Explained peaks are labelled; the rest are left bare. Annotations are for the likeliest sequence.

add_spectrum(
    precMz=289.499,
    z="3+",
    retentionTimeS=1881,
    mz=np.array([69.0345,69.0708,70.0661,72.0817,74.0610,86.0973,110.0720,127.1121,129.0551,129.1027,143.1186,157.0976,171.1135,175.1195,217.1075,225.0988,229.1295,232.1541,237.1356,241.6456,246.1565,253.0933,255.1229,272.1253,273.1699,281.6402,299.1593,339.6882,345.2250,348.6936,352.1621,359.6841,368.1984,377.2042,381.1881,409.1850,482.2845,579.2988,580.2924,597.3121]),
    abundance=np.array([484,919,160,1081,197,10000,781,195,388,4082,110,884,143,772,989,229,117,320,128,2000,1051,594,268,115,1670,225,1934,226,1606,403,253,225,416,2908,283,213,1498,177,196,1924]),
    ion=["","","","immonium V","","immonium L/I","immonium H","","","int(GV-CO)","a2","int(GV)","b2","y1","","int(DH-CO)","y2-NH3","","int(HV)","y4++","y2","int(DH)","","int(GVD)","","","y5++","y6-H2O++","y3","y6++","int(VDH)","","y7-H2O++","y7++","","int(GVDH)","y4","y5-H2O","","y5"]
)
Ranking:
* IGVDHVAR: 99%
PTMs: none | Cleavages seen: 7 of 7 | Species: Homo sapiens | Precursor neutral mass: 865.475 Da | Residues the ladder does not order: none

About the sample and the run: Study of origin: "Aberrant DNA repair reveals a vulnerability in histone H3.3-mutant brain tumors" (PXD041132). This sample is of Homo sapiens origin. Proteolysis was carried out with trypsin. Peptides were fragmented with HCD and the spectra were recorded on Q Exactive HF.